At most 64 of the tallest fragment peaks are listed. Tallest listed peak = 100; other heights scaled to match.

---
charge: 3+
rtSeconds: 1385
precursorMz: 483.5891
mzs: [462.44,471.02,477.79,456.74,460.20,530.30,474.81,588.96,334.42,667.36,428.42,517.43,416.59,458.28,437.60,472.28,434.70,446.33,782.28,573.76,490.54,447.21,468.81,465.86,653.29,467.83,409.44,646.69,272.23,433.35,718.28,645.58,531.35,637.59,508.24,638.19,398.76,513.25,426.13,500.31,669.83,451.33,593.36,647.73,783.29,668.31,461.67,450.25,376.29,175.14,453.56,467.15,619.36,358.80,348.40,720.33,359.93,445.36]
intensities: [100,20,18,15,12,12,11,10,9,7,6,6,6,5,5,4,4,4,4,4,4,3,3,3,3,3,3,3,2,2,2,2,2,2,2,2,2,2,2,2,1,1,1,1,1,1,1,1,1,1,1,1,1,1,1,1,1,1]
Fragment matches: y5++ at 334.42, b5++ at 460.20, a2 at 462.44, b2-H2O at 472.28, parent-H2O+++ at 477.79, b6++ at 517.43, y4 at 530.30, y4 iso1 at 531.35, b7++ at 573.76, b3 at 653.29, y5 at 667.36, y5 iso1 at 668.31, b4 at 782.28, b4 iso1 at 783.29
What it could be:
- (+229.16)-LM(+15.99)YEHNLQR - 99%
PTMs: a TMT 6/10/11-plex tag on the N-terminus and oxidation on M2; Elemental formula: C60[13C]4H102N17[15N]O18S; Bonds covered: 5 of 8; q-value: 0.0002; Species: Homo sapiens; Order taken from the database: L1-Y3, Q8-R9

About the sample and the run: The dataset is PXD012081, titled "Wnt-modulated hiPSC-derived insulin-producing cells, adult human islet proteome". Sample origin: Homo sapiens. Sample details: run type: fraction series; material: hiPSC-derived pancreatic endocrine cells and adult pancreatic islets (mixed in TMT pool); extract: basic pH reversed-phase peptide fraction. The digestion used trypsin. Instrument: Orbitrap Fusion, CID. The fragment scans are low resolution (about ±0.5 m/z).